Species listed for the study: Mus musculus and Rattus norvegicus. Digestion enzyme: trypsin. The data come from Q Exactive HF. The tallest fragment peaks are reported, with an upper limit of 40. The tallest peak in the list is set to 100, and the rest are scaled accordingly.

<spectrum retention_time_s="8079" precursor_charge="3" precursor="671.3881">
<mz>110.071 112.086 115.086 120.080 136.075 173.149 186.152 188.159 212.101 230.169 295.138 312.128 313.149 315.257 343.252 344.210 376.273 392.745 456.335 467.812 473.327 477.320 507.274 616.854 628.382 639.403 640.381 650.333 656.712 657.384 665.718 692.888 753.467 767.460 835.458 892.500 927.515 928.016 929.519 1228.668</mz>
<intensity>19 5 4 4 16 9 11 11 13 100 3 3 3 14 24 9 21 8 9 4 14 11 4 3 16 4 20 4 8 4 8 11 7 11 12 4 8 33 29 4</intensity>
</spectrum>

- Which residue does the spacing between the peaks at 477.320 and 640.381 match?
  A gap of 163.061 fits tyrosine (Y), residue mass 163.063.

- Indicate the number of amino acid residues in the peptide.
  The peptide is 13 residues long.

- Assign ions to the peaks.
  y1 376.27; y2 477.32; y3 640.38; y4 753.47; y8 1228.67; y9^2 692.89; y12^2 835.46; b1 343.25; b2 456.34; b4 628.38; b5^2 392.75; b5-NH3 767.46; a1 315.26; int. PNT-H2O 295.14; int. PNT 313.15; R-NH3 immonium 112.09; Y immonium 136.08; whole tag 230.17

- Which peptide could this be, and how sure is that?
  {"[TMT6plex]-LIGDRPNTYIYTK[TMT6plex]": 0.99}

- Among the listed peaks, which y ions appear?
  y1, y2, y3, y4, y8, y9 and y12.

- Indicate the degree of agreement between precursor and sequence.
  The error is -4.1 ppm, given a calculated m/z of 671.3909.